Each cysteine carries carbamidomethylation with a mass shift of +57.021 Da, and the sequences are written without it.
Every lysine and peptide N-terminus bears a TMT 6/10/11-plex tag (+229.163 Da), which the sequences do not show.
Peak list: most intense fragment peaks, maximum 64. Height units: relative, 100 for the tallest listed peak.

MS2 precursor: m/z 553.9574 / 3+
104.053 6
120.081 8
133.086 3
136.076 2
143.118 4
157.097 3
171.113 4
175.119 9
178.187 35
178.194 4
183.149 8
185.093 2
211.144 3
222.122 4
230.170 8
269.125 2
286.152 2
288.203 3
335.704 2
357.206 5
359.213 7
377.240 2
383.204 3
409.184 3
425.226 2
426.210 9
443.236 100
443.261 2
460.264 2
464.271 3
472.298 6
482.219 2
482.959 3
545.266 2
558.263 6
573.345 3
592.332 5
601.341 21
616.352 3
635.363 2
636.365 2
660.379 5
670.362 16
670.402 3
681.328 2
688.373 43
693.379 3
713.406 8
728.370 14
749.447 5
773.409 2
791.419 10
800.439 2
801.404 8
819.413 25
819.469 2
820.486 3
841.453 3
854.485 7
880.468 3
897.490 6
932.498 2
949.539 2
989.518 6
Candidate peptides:
1) ELESMIGIDPGNR - high, 99%
Molecular formula: C67[13C]4H119N18[15N]O24S
Monoisotopic mass: 1658.8501 Da
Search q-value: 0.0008
Species: Homo sapiens
Observed mass: 1658.850 Da
Order taken from the database: P10-N12
Fragment ions:
104.053 → imm M
143.118 → internal IG-CO
171.113 → internal IG
175.119 → y1
222.122 → y4++
230.170 → tag ion
269.125 → internal PGN
359.213 → b1
425.226 → y4-H2O
426.210 → y4-NH3
443.236 → y4
472.298 → b2
558.263 → y5
573.345 → a3
601.341 → b3
660.379 → a4
670.362 → b4-H2O
688.373 → b4
728.370 → y7
791.419 → a5
801.404 → b5-H2O
819.413 → b5
841.453 → y8
932.498 → b6
989.518 → b7

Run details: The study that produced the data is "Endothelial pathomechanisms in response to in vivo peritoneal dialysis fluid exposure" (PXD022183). organism=Homo sapiens. Proteolytic enzyme: trypsin. Peptides were fragmented with HCD and the spectra were recorded on Q Exactive.